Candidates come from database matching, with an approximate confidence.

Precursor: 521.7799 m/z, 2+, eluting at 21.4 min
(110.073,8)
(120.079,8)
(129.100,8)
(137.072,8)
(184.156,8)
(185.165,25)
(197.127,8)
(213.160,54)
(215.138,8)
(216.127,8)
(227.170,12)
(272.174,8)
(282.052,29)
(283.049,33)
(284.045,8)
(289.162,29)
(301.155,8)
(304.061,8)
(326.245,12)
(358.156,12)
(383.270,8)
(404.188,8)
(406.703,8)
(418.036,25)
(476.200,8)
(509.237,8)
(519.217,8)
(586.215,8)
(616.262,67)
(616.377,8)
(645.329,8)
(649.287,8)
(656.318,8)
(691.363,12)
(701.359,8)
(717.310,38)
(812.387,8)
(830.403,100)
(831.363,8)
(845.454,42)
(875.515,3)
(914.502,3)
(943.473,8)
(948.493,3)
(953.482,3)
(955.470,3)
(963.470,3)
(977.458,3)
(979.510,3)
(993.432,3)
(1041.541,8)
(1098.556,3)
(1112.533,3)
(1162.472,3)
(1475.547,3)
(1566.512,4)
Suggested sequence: VLLTPDDNR
Probability: 99%
Mass error: -0.2 ppm; Bond coverage: 7 of 8; Source protein: Armadillo repeat-containing protein 6 (LOC101513382, A0A1S2Y278); Species: Cicer arietinum; Measured neutral mass: 1041.545 Da; Order not fixed by the main ion series: N8-R9
Labelled peaks: 185.165 [a2], 197.127 [int(LT-H2O)], 213.160 [b2], 215.138 [int(LT)], 289.162 [y2], 326.245 [b3], 404.188 [y3], 406.703 [y7-H2O 2+], 519.217 [y4], 616.262 [y5], 717.310 [y6], 812.387 [y7-H2O], 830.403 [y7], 943.473 [y8]

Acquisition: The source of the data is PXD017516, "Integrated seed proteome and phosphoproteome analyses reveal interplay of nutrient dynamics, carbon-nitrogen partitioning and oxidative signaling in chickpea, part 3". In terms of species, the sample is from Cicer arietinum. Phosphoproteome study of chickpea seeds across three sequential developmental phases (nutrient synthesis, accumulation and utilization), spanning the photoheterotrophic developing seed to mature and germinating seeds. TiO2-enriched phosphopeptides from each phase were analysed in triplicate. The proteins were cleaved with trypsin. Instrument for these spectra: TripleTOF 6600.